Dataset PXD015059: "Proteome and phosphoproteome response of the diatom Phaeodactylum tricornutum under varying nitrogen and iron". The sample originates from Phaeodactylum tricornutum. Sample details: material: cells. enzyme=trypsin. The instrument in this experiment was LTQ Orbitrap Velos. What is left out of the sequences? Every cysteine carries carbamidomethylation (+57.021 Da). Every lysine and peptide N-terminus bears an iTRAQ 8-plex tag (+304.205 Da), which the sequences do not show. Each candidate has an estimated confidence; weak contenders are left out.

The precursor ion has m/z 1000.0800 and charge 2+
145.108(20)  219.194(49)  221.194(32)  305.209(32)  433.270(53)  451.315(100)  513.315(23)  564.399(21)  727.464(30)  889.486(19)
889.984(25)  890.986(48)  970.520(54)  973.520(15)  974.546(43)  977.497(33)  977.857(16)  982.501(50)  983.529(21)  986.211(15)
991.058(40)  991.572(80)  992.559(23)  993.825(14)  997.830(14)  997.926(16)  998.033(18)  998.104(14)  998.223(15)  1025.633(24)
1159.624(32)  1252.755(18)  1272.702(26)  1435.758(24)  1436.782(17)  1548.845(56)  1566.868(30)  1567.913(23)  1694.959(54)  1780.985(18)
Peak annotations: 433.270 b1, 451.315 y1, 513.315 y6++, 564.399 y2, 727.464 y3, 974.546 b5, 991.058 prec-H2O++, 991.572 prec-NH3++, 1025.633 y6, 1159.624 b7, 1252.755 y8, 1272.702 b8, 1435.758 b9, 1548.845 b10, 1566.868 y10
Top hit: QWQNIGQIYIK
P(correct): 0.99
Not ruled out: nothing close
Calculated mass: 1998.1512 Da | Explained intensity: 48% | Organism: Phaeodactylum tricornutum